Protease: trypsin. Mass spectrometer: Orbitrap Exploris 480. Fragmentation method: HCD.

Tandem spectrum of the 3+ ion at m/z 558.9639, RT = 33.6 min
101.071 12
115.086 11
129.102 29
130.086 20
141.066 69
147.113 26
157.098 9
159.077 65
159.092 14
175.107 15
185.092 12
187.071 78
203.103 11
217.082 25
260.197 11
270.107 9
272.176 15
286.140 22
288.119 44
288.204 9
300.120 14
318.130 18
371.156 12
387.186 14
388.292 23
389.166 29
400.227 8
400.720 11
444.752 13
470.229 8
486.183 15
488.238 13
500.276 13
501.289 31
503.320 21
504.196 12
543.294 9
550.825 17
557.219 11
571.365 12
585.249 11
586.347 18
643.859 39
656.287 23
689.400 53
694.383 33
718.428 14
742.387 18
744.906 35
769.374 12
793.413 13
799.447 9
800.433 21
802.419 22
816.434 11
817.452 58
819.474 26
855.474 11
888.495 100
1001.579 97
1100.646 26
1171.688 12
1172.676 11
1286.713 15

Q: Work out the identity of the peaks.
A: 147.113 [y1], 260.197 [y2], 388.292 [y3], 503.320 [y4], 689.400 [y5], 817.452 [y6], 888.495 [y7], 444.752 [y7++], 1001.579 [y8], 501.289 [y8++], 1100.646 [y9], 550.825 [y9++], 1171.688 [y10], 586.347 [y10++], 1286.713 [y11], 643.859 [y11++], 694.383 [y12++], 744.906 [y13++], 802.419 [y14++], 187.071 [b2], 288.119 [b3], 389.166 [b4], 504.196 [b5], 129.102 [y1-H2O], 130.086 [y1-NH3], 799.447 [y6-H2O], 800.433 [y6-NH3], 400.227 [y6-H2O++], 400.720 [y6-NH3++], 793.413 [y14-H2O++], 270.107 [b3-H2O], 371.156 [b4-H2O], 486.183 [b5-H2O], 557.219 [b6-H2O], 656.287 [b7-H2O], 769.374 [b8-H2O], 159.077 [a2], 175.107 [TT-CO internal], 185.092 [TT-H2O internal], 203.103 [TT internal], 217.082 [DT internal], 286.140 [DAV internal], 300.120 [DTT-H2O internal], 318.130 [DTT internal], 387.186 [TDAV internal], 543.294 [WDKI internal], 101.071 [Q immonium], 159.092 [W immonium]

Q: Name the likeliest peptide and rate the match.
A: ADTTDAVLAQWDKIK (99%)

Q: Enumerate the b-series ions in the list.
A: b2, b3, b4 and b5.

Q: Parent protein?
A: MazG family protein (Amuc_0571, B2UPD1), residues 116 to 130.

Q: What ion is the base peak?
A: Peak m/z 888.495 -> y7: the last 7 residues (AQWDKIK), charge 1+.